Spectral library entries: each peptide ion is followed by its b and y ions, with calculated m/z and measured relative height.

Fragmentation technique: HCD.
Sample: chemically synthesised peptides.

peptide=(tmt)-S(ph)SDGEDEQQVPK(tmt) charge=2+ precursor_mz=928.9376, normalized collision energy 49
376.276	400 "y_1"
397.169	60 "b_1"
473.328	999 "y_2"
599.228	80 "b_3"
785.292	40 "b_5"
900.319	50 "b_6"

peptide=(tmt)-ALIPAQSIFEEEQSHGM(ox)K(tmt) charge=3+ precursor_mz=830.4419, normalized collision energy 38
301.207	200 "b_1"
359.199	90 "y_4^2+"
376.276	150 "y_1"
402.715	30 "y_5^2+"
414.291	559 "b_2"
523.311	30 "y_2"
527.375	999 "b_3"
531.266	10 "y_7^2+"
580.333	140 "y_3"
595.787	10 "y_8^2+"
624.428	10 "b_4"
695.465	170 "b_5"
717.392	40 "y_4"
733.843	10 "y_10^2+"
804.424	40 "y_5"
823.524	80 "b_6"
910.556	140 "b_7"
932.482	20 "y_6"
1023.640	60 "b_8"
1061.525	10 "y_7"
1170.708	20 "b_9"
1190.567	10 "y_8"
1299.751	10 "b_10"
1428.794	10 "b_11"
1466.678	10 "y_10"

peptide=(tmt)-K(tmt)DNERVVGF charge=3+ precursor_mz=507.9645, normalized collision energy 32
166.086	278 "y_1"
223.108	330 "y_2"
294.218	103 "b_1^2+"
322.176	41 "y_3"
351.731	999 "b_2^2+"
408.753	134 "b_3^2+"
473.274	288 "b_4^2+"
551.324	72 "b_5^2+"
577.346	134 "y_5"
600.859	62 "b_6^2+"
650.393	62 "b_7^2+"
678.904	93 "b_8^2+"
706.388	51 "y_6"
820.431	422 "y_7"
935.458	93 "y_8"

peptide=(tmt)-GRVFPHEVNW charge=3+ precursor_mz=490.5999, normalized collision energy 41
205.097	100 "y_1"
222.150	70 "b_2^2+"
271.684	40 "b_3^2+"
319.140	20 "y_2"
345.218	240 "b_4^2+"
393.745	450 "b_5^2+"
443.293	50 "b_2"
462.274	999 "b_6^2+"
526.796	559 "b_7^2+"
542.361	30 "b_3"
576.330	50 "b_8^2+"
633.351	60 "b_9^2+"
689.430	100 "b_4"
786.482	110 "b_5"
923.541	40 "b_6"
1052.584	10 "b_7"

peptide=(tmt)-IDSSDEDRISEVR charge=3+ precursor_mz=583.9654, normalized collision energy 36
175.119	310 "y_1"
274.187	889 "y_2"
343.254	70 "b_1"
380.227	390 "y_6^2+"
403.230	30 "y_3"
437.741	440 "y_7^2+"
458.281	250 "b_2"
490.262	210 "y_4"
502.262	509 "y_8^2+"
545.313	70 "b_3"
559.775	10 "y_9^2+"
574.275	150 "b_8^2+"
603.346	190 "y_5"
630.817	30 "b_9^2+"
632.345	70 "b_4"
646.807	340 "y_11^2+"
674.333	110 "b_10^2+"
704.321	120 "y_12^2+"
738.854	999 "b_11^2+"
747.372	470 "b_5"
759.447	10 "y_6"
788.389	140 "b_12^2+"
876.415	150 "b_6"
991.442	150 "b_7"

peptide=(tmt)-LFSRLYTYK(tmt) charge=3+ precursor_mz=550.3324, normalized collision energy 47
343.254	40 "b_1"
367.232	390 "b_4^2+"
376.276	999 "y_1"
423.774	150 "b_5^2+"
505.305	90 "b_6^2+"
539.339	619 "y_2"
555.829	30 "b_7^2+"
637.361	10 "b_8^2+"
640.387	380 "y_3"
733.456	180 "b_4"
803.450	90 "y_4"
846.540	90 "b_5"
916.534	10 "y_5"
1009.603	30 "b_6"

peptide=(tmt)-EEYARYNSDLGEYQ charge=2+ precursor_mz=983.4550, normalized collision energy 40
147.076	769 "y_1"
310.140	350 "y_2"
359.213	440 "b_1"
488.255	470 "b_2"
578.285	60 "b_7^2+"
621.801	60 "b_8^2+"
651.319	440 "b_3"
679.315	999 "b_9^2+"
722.356	370 "b_4"
735.857	60 "b_10^2+"
764.367	190 "b_11^2+"
828.889	120 "b_12^2+"
878.457	40 "b_5"
910.420	20 "b_13^2+"
1041.520	20 "b_6"
1155.563	30 "b_7"
1242.595	20 "b_8"
1244.554	10 "y_10"
1315.591	30 "y_11"
1357.622	180 "b_9"
1478.655	20 "y_12"
1527.728	20 "b_11"
1607.697	10 "y_13"
1656.770	20 "b_12"

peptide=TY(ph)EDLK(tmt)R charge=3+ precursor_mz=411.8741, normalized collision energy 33
175.119	240 "y_1"
266.692	70 "y_2^2+"
323.234	410 "y_3^2+"
345.085	90 "b_2"
380.748	250 "y_4^2+"
445.269	729 "y_5^2+"
566.784	999 "y_6^2+"

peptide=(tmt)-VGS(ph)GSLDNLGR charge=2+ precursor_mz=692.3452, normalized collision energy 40
175.119	599 "y_1"
232.140	110 "y_2"
329.239	390 "b_1"
345.224	130 "y_3"
386.260	160 "b_2"
459.267	999 "y_4"
574.294	70 "y_5"
831.432	120 "y_8"

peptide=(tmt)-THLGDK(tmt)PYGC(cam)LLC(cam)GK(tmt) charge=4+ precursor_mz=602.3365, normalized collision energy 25
297.168	260 "y_3^2+"
353.710	80 "y_4^2+"
370.894	30 "b_6^3+"
376.276	80 "y_1"
377.208	20 "b_5^2+"
410.252	10 "y_5^2+"
433.297	470 "y_2"
457.599	30 "b_8^3+"
468.277	30 "b_2"
476.606	40 "b_9^3+"
529.950	430 "b_10^3+"
555.837	130 "b_6^2+"
567.645	799 "b_11^3+"
593.328	999 "y_3"
605.339	480 "b_12^3+"
648.836	20 "y_9^2+"
658.683	110 "b_13^3+"
677.690	10 "b_14^3+"
685.895	30 "b_8^2+"
706.412	210 "y_4"
714.406	30 "b_9^2+"
753.409	30 "b_5"
794.421	190 "b_10^2+"
819.496	20 "y_5"
850.963	330 "b_11^2+"
907.505	260 "b_12^2+"
913.489	10 "y_12^2+"